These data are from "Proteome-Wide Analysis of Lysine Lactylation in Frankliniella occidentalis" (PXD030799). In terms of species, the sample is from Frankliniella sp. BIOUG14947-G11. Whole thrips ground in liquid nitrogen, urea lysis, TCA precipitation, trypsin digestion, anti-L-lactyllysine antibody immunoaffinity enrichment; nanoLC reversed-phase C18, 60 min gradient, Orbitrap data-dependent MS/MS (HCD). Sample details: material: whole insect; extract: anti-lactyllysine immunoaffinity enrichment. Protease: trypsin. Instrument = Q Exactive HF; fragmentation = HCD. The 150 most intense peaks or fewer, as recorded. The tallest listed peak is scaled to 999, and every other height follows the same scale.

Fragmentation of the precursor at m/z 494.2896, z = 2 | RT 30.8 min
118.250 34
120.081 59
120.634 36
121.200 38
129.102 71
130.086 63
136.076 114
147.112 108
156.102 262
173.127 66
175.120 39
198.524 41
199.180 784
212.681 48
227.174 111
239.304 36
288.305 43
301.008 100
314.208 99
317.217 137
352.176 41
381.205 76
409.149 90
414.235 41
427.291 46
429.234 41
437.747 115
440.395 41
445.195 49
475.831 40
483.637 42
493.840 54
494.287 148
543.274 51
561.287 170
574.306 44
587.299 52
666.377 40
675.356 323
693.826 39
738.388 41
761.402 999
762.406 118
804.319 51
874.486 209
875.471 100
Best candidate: LIK[+72.0211]EDGLK (prob. 0.90)
Modified residues: lactylation on K3; Chemical formula: C44H78N10O15; Theoretical neutral mass: 986.5648 Da; Error: -0.2 ppm; Matched intensity: 64%; Bond coverage: 5 of 7; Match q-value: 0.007; Precursor neutral mass: 986.565 Da
Identified fragments: y1-H2O = 129.102, y1-NH3 = 130.086, y1 = 147.112, a2 = 199.180, b2 = 227.174, int(IK[+72.0211]) = 314.208, y3 = 317.217, y6++ = 381.205, y4-H2O = 414.235, b3 = 427.291, y7-NH3++ = 429.234, y7++ = 437.747, int(K[+72.0211]ED) = 445.195, parent++ = 494.287, y5-H2O = 543.274, y5 = 561.287, y6 = 761.402, y6 13C = 762.406, y7 = 874.486